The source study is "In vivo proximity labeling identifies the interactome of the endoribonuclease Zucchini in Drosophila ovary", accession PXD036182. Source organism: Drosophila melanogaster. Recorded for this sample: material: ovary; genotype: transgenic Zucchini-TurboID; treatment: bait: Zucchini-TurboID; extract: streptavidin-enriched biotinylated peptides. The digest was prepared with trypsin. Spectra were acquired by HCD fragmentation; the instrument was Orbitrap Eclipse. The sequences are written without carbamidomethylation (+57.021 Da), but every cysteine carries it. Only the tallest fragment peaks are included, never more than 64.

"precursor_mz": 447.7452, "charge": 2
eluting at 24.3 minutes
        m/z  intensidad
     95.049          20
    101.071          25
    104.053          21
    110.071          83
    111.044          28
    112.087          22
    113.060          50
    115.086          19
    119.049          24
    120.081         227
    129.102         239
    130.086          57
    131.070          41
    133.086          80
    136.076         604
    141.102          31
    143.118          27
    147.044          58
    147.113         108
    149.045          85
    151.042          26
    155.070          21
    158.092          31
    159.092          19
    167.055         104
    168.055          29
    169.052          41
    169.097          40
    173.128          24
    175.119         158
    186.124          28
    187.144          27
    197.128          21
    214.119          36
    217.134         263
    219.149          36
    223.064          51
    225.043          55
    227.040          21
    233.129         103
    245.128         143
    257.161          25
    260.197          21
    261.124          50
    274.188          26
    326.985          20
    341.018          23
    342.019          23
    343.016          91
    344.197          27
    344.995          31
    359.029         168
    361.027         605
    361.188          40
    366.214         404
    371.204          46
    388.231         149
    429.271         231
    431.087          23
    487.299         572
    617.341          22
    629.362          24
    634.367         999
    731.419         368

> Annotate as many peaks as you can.
| m/z | ion |
|---|---|
| 175.119 | y1 |
| 274.188 | y2 |
| 388.231 | y3 |
| 487.299 | y4 |
| 634.367 | y5 |
| 731.419 | y6 |
| 366.214 | y6 2+ |
| 261.124 | b2 |
| 158.092 | y1-NH3 |
| 257.161 | y2-NH3 |
| 371.204 | y3-NH3 |
| 617.341 | y5-NH3 |
| 233.129 | a2 |
| 186.124 | internal-VN-CO |
| 214.119 | internal-VN |
| 217.134 | internal-PF-CO |
| 245.128 | internal-PF |
| 344.197 | internal-PFV |
| 361.188 | internal-FVN |
| 112.087 | immonium R-NH3 |
| 120.081 | immonium F |
| 136.076 | immonium Y |

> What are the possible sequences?
YPFVNVR
Estimated confidence: 0.99

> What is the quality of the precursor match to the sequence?
We calculate m/z 447.7452, so the error is -0.1 ppm.